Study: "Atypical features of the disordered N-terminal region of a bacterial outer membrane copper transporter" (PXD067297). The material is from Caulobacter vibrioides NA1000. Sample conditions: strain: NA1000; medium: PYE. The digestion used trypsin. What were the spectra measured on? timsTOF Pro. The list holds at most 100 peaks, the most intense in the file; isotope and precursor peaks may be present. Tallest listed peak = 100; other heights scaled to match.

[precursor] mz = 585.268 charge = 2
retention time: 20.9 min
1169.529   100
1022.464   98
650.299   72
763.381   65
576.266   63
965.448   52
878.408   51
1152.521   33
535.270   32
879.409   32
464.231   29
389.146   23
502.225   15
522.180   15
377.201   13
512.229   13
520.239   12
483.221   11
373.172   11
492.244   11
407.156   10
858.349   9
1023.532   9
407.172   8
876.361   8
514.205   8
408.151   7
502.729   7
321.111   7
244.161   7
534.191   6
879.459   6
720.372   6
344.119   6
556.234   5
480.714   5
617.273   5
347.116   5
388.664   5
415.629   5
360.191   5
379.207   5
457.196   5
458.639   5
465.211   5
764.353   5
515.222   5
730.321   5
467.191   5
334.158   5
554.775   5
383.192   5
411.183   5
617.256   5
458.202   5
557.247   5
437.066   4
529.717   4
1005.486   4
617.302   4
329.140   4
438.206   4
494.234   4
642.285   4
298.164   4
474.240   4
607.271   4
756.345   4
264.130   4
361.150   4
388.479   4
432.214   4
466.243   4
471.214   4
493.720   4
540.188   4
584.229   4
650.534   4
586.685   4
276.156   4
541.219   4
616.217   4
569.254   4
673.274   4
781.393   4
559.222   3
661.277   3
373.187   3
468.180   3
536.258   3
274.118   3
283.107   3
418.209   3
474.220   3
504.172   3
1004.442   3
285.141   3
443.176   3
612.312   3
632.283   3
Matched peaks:
a3	264.130
b3-H2O	274.118
y2	276.156
internal GSDL	373.172
y7-H2O^2	373.187
y3	377.201
b4-H2O	389.146
b4	407.156
y4	464.231
y9-H2O^2	474.220
y9^2	483.221
a5	492.244
b5-H2O	502.225
b5	520.239
y5	535.270
prec-H2O^2	576.266
b6-H2O	617.256
y6-H2O	632.283
y6	650.299
y7	763.381
b9-H2O	876.361
y8	878.408
y8+i	879.409
y9	965.448
y10-H2O	1004.442
y10	1022.464
prec	1169.529
Leading candidate: FGSDLDASTQ(deam)K
Reliability: 99%
Modified residues: deamidation on Q10; Share of listed intensity explained: 65%; Cleavages seen: 9 of 10; Protein match: ATP synthase subunit alpha (atpA, B8H5I2); Protein positions: 407-417; Protein's organism: Caulobacter vibrioides; Order taken from the database: Q10-K11